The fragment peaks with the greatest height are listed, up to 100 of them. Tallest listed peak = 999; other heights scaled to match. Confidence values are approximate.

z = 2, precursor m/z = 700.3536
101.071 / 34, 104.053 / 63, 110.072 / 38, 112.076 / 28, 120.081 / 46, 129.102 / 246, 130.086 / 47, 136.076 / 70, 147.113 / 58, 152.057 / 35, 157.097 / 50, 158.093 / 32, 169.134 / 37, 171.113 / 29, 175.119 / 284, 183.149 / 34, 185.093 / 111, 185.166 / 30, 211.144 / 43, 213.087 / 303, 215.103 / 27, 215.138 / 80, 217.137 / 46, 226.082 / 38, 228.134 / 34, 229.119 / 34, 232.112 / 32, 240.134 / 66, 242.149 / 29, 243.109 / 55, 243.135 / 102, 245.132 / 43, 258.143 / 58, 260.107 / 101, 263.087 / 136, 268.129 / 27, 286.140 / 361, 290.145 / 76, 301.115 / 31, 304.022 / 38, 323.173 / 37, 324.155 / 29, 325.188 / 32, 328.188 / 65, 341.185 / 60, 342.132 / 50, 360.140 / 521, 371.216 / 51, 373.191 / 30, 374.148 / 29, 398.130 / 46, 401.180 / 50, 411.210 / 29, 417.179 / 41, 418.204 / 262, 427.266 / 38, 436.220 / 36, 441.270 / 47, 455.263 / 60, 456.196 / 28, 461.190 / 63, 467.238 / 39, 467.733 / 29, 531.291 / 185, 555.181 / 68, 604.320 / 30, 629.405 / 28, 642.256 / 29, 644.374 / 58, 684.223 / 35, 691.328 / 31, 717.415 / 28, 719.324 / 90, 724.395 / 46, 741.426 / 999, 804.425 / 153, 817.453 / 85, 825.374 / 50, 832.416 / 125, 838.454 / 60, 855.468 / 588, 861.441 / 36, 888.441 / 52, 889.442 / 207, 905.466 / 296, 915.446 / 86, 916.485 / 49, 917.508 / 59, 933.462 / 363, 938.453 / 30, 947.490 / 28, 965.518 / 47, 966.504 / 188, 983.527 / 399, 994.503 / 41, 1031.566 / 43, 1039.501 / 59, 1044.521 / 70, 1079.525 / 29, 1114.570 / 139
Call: GDLMQNPLIQDR, probability 99%
Modifications: none
Chemical formula: C58H98N18O20S
Calculated mass: 1398.6925 Da
Intensity explained: 47%
Bond coverage: 9 of 11
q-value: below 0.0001
Measured neutral mass: 1398.693 Da
Assignments:
ion	m/z
imm Q	101.071
imm M	104.053
y1-NH3	158.093
y1	175.119
internal-PL-CO	183.149
internal-PL	211.144
internal-LM-CO	217.137
internal-DL	229.119
internal-MQ-CO	232.112
internal-IQ	242.149
internal-QN	243.109
internal-LM	245.132
a3	258.143
internal-MQ	260.107
b3-H2O	268.129
b3	286.140
y2	290.145
internal-NPL	325.188
y6++	371.216
internal-LMQ	373.191
internal-MQN	374.148
y3-NH3	401.180
b4	417.179
y3	418.204
y4	531.291
b6-NH3	642.256
y5	644.374
y6-NH3	724.395
y6	741.426
y7	855.468
y8-H2O	965.518
y8-NH3	966.504
y8	983.527
y9	1114.570

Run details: The analysed material came from Helicobacter cinaedi CCUG 18818 = ATCC BAA-847. Sample details: strain: ATCC BAA-847. Protease: trypsin. Measurements were performed with Q Exactive HF as the instrument.